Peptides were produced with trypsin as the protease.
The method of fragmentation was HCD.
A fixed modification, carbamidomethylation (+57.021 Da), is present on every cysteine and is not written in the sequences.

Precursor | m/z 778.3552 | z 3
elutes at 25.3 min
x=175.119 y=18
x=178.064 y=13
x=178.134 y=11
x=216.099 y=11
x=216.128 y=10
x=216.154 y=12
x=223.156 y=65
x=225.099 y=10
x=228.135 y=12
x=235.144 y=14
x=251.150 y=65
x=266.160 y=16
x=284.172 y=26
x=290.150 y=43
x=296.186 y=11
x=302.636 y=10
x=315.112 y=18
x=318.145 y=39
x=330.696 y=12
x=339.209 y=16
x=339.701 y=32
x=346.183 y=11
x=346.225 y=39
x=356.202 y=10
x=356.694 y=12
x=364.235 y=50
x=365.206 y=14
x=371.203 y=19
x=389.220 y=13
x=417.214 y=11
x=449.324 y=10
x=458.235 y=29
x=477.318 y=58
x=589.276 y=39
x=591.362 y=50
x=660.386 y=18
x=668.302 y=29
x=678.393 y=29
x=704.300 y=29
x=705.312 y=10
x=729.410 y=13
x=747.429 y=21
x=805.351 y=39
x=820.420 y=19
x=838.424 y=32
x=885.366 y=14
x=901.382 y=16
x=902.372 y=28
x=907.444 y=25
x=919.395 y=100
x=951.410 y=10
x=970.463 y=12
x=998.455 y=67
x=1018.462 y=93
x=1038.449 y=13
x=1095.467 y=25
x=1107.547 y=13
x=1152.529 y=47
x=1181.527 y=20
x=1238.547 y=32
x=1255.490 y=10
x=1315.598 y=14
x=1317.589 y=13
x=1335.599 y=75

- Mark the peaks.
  [(919.395, "y8"), (1018.462, "y9"), (1335.599, "y12"), (998.455, "b8"), (251.150, "b2"), (223.156, "a2"), (477.318, "b4"), (591.362, "b5"), (364.235, "b3"), (1152.529, "b10"), (805.351, "y7"), (346.225, "b3-H2O"), (589.276, "y5"), (318.145, "internal-PGY"), (838.424, "b7"), (339.701, "b6 2+"), (1238.547, "y11"), (704.300, "y6"), (678.393, "b6"), (458.235, "y4"), (668.302, "y12 2+"), (902.372, "y8-NH3"), (284.172, "y2"), (1181.527, "y10"), (820.420, "b7-H2O"), (371.203, "y3"), (315.112, "internal-CPG"), (660.386, "b6-H2O"), (266.160, "y2-H2O"), (901.382, "y8-H2O"), (1315.598, "b11"), (1317.589, "y12-H2O"), (970.463, "a8"), (330.696, "b6-H2O 2+"), (228.135, "internal-IN"), (296.186, "b5 2+"), (417.214, "internal-PGYV"), (216.099, "internal-NT"), (449.324, "a4"), (225.099, "internal-SH")]

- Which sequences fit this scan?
  - HILINSCCPGYVNTDMSSHK | secure